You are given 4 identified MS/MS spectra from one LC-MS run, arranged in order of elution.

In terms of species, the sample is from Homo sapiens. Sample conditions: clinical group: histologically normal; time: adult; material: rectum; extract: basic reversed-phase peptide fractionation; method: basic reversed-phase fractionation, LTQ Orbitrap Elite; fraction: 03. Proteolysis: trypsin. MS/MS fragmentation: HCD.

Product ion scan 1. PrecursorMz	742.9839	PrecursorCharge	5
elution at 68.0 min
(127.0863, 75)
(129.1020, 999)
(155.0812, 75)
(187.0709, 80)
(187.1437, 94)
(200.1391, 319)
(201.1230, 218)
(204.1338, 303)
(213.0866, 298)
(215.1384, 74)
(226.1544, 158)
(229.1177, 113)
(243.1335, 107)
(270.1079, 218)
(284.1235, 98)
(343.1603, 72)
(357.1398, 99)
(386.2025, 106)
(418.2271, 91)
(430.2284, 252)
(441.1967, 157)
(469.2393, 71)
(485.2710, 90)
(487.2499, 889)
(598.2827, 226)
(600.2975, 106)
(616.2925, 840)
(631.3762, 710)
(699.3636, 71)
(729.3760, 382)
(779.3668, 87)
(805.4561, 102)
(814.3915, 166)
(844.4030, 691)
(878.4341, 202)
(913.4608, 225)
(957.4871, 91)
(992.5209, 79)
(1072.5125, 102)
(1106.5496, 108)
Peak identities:
y2 +GK: 204.1338
y4 +PE: 430.2284
y5 +G: 487.2499
y6 +E: 616.2925
y7 +I: 729.3760
y8 +D: 844.4030
y9 +I: 957.4871
y10 +D: 1072.5125
b2 +AK: 200.1391
b4 +GE: 386.2025
b5 +V: 485.2710
b6 +D: 600.2975
b7 +V: 699.3636
b8 +D: 814.3915
b9 +V: 913.4608
y1-H2O: 129.1020
y5-H2O: 469.2393
y6-H2O: 598.2827
int GP-CO: 127.0863
int GP: 155.0812
int GE: 187.0709
int EV-CO: 201.1230
int PD: 213.0866
int LE-CO: 215.1384
int PK: 226.1544
int EV: 229.1177
int LE: 243.1335
int GPD: 270.1079
int EGP: 284.1235
int SGPD: 357.1398
int PDID: 441.1967
Ranking: {"AKGEVDVDVPKLEGDLKGPHVDVSGPDIDIEGPEGK": "90%"}

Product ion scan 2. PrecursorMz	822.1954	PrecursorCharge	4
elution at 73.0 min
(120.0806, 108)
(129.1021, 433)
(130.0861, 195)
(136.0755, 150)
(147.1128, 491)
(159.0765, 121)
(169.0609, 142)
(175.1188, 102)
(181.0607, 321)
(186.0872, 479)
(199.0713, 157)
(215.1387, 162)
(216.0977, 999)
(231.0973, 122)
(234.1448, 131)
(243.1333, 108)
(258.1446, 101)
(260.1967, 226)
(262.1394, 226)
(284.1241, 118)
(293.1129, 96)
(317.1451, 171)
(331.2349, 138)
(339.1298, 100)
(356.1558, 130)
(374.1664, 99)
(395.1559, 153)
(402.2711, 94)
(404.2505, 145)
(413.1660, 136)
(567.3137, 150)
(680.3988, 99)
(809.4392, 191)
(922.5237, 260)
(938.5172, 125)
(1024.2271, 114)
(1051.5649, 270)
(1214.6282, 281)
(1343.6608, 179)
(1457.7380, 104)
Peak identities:
y1 +K: 147.1128
y2 +I: 260.1967
y3 +A: 331.2349
y4 +A: 402.2711
y24^3: 938.5172
y27^3 +TGV: 1024.2271
b2 +SQ: 216.0977
b3 +T: 317.1451
b4 +G: 374.1664
y1-H2O: 129.1021
y1-NH3: 130.0861
b2-NH3: 199.0713
b4-H2O: 356.1558
int TGV: 258.1446
Ranking: {"SQTGVGELTTQNTRLQRLKEIIC[Carbamidomethyl]EQAAIK": "90%"}

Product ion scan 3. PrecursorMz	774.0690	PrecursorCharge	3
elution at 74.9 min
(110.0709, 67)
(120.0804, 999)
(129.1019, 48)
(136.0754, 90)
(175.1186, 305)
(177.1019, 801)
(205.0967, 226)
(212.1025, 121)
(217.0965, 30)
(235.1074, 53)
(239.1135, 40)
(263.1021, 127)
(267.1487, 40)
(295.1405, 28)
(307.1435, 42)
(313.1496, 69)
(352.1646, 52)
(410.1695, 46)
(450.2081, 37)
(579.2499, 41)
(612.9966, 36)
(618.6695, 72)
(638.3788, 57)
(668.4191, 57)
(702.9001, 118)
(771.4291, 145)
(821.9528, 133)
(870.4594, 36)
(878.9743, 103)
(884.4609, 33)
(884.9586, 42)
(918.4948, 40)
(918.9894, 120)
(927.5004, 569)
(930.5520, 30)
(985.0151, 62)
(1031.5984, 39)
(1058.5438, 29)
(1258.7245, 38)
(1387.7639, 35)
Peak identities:
y1 +R: 175.1186
y10^2: 638.3788
y11^2 +E: 702.9001
y12^2 +H: 771.4291
y13^2 +T: 821.9528
y14^2 +N: 878.9743
y15^2 +P: 927.5004
y16^2 +D: 985.0151
y17^2 +F: 1058.5438
b2 +GF: 205.0967
b3 +F: 352.1646
y5-NH3: 668.4191
y7-NH3: 930.5520
y8-NH3: 1031.5984
y10-NH3: 1258.7245
y11-NH3: 1387.7639
y14-NH3^2: 870.4594
y15-H2O^2: 918.4948
y15-NH3^2: 918.9894
a2: 177.1019
int PN: 212.1025
int FD-CO: 235.1074
int TH: 239.1135
int FD: 263.1021
int PNT-H2O: 295.1405
int PNT: 313.1496
int FFD: 410.1695
int PNTH: 450.2081
int PNTHE: 579.2499
imm. H: 110.0709
imm. F: 120.0804
imm. Y: 136.0754
Ranking: {"GFFDPNTHENLTYVQLLRR": "99%"}

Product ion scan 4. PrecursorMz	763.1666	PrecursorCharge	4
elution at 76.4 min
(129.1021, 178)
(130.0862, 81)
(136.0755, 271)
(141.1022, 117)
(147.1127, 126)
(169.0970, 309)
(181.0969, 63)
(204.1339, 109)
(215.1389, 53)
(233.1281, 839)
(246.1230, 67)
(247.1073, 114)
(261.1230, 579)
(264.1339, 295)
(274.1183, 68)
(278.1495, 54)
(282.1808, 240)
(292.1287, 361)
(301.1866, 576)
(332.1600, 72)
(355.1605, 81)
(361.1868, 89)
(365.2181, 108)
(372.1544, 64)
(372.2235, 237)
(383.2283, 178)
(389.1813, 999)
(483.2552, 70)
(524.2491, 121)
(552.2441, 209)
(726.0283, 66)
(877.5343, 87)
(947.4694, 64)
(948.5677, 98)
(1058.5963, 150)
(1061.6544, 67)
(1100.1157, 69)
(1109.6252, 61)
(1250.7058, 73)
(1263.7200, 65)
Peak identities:
y1 +K: 147.1127
y2 +G: 204.1339
y3 +P: 301.1866
y4 +A: 372.2235
y8: 877.5343
y9 +A: 948.5677
y10 +I: 1061.6544
y12 +SD: 1263.7200
y19^2: 1058.5963
b2 +PY: 261.1230
b3 +Q: 389.1813
b4 +Y: 552.2441
y1-H2O: 129.1021
y1-NH3: 130.0862
y20-H2O^2: 1100.1157
b3-NH3: 372.1544
a2: 233.1281
a3: 361.1868
a4: 524.2491
int PA-CO: 141.1022
int PA: 169.0970
int LT: 215.1389
int YQ-CO: 264.1339
int PAL: 282.1808
int YQ: 292.1287
int YPA: 332.1600
int PEQ: 355.1605
int PALT: 383.2283
int PEQK: 483.2552
imm. Y: 136.0755
Ranking: {"PYQYPALTPEQKKELSDIAHRIVAPGK": "90%"}